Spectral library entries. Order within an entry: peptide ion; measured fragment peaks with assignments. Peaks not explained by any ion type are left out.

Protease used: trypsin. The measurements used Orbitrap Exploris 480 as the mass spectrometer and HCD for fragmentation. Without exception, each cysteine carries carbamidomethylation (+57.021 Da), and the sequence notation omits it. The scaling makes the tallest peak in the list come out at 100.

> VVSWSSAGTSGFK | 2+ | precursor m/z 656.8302
- 129.101 | 4 = y1-H2O+
- 147.110 | 4 = y1+
- 159.090 | 28 = imm. W
- 171.147 | 100 = a2+
- 187.105 | 6 = internal VS
- 199.141 | 43 = b2+
- 246.121 | 22 = internal SW-CO
- 268.163 | 6 = b3-H2O+
- 274.115 | 22 = internal SW
- 286.172 | 12 = b3+
- 294.176 | 4 = y2+
- 343.135 | 3 = internal SWS-H2O
- 351.198 | 7 = y3+
- 361.145 | 3 = internal SWS
- 438.230 | 15 = y4+
- 505.727 | 2 = y10-NH3++
- 539.272 | 6 = y5+
- 578.286 | 2 = y6-H2O+
- 596.295 | 22 = y6+
- 598.283 | 2 = y12-H2O++
- 667.332 | 17 = y7+
- 736.346 | 2 = y8-H2O+
- 754.362 | 31 = y8+
- 823.382 | 7 = y9-H2O+
- 841.394 | 71 = y9+
- 1027.469 | 16 = y10+
- 1096.494 | 7 = y11-H2O+
- 1114.500 | 60 = y11+
- 1213.576 | 3 = y12+
Assignment confidence: 99%

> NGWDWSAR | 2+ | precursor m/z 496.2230
- 144.074 | 20 = a2+
- 159.090 | 95 = imm. W
- 172.070 | 16 = b2+
- 175.116 | 18 = y1+
- 333.183 | 40 = y3+
- 519.261 | 81 = y4+
- 634.287 | 100 = y5+
- 820.352 | 20 = y6+
Assignment confidence: 99%

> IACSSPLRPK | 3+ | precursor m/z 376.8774
- 129.101 | 18 = y1-H2O+
- 133.041 | 24 = imm. C(cam)
- 157.132 | 28 = a2+
- 185.126 | 29 = b2+
- 232.072 | 29 = internal AC
- 305.701 | 24 = y5++
- 400.264 | 13 = y3+
- 472.746 | 17 = y8++
- 513.346 | 17 = y4+
- 610.399 | 100 = y5+
- 697.427 | 47 = y6+
- 784.458 | 97 = y7+
Assignment confidence: 99%

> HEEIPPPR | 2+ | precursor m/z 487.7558
- 175.117 | 24 = y1+
- 239.110 | 37 = a2+
- 249.094 | 11 = b2-H2O+
- 255.142 | 8 = y2-NH3+
- 267.105 | 52 = b2+
- 369.218 | 13 = y3+
- 378.134 | 31 = b3-H2O+
- 396.146 | 26 = b3+
- 449.246 | 22 = y4-NH3+
- 466.271 | 100 = y4+
- 481.232 | 11 = a4+
- 509.226 | 20 = b4+
- 579.354 | 32 = y5+
- 708.391 | 61 = y6+
- 819.415 | 7 = y7-H2O+
- 837.441 | 67 = y7+
Assignment confidence: 99%